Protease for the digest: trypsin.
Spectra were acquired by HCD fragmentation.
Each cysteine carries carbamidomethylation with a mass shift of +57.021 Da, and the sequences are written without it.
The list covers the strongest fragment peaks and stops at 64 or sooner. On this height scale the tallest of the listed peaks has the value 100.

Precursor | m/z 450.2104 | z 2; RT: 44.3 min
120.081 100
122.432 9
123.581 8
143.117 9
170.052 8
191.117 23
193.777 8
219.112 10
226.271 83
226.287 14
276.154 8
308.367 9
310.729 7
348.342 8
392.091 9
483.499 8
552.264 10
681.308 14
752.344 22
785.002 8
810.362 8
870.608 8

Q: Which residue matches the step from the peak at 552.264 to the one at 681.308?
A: Measured gap 129.044 versus residue mass 129.043: a match to glutamate (E).

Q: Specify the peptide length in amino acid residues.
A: The peptide is 7 residues long.

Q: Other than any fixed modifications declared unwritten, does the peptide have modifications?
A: No.

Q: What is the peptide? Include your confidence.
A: FAEFEEK
ID confidence: firm

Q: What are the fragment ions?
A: 120.081 -> imm F, 191.117 -> a2, 219.112 -> b2, 276.154 -> y2, 552.264 -> y4, 681.308 -> y5, 752.344 -> y6

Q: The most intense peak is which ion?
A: The ion imm F accounts for m/z 120.081: the immonium ion of phenylalanine.

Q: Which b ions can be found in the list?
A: b2.

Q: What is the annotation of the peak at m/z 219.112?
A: The identity of the m/z 219.112 peak is b2: the first 2 residues (FA), charge 1+.